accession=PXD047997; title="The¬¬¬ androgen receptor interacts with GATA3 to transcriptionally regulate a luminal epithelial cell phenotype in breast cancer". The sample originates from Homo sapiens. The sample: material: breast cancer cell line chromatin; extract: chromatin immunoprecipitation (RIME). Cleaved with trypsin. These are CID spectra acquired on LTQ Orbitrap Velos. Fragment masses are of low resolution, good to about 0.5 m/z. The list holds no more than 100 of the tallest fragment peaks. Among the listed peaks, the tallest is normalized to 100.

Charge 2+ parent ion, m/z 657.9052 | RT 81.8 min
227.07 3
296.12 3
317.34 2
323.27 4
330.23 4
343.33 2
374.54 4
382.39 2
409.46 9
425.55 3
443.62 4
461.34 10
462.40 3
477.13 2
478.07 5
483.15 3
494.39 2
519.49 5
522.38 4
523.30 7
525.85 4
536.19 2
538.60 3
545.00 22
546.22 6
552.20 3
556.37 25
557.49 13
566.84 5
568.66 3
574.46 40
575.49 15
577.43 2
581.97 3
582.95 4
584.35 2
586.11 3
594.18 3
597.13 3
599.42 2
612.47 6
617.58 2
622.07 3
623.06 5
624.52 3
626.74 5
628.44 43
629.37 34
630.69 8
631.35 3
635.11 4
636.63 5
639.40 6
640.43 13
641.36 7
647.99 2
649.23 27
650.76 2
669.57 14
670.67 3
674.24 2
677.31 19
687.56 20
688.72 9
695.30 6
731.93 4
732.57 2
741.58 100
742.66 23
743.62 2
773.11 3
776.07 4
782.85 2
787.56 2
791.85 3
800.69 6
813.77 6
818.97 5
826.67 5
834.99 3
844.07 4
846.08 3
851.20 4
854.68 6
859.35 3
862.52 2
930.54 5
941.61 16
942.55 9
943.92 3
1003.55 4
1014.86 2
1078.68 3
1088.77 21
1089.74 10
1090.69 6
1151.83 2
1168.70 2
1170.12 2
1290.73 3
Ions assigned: y3 at 317.34, b4 at 461.34, b4 iso1 at 462.40, y10^2 at 545.00, b5-H2O at 556.37, b5 at 574.46, b5 iso1 at 575.49, y6 at 628.44, parent-H2O^2 at 649.23, b6-H2O at 669.57, b6-H2O iso1 at 670.67, b6 at 687.56, b6 iso1 at 688.72, y7 at 741.58, y7 iso1 at 742.66, y8 at 854.68, y9 at 941.61, y9 iso1 at 942.55, y10 at 1088.77, y10 iso1 at 1089.74, b11 at 1168.70
Best match: LLFSIIPVDGLK, probability 0.99
Theoretical neutral mass: 1313.7959 Da; Error: -0.0 ppm; Share of listed intensity explained: 54%; Backbone bonds with an ion: 7 of 11; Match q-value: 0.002; Neutral mass: 1313.796 Da; Cleavage: one end was not made by the enzyme; Residues whose order the peaks leave open: P7-D9, G10-L11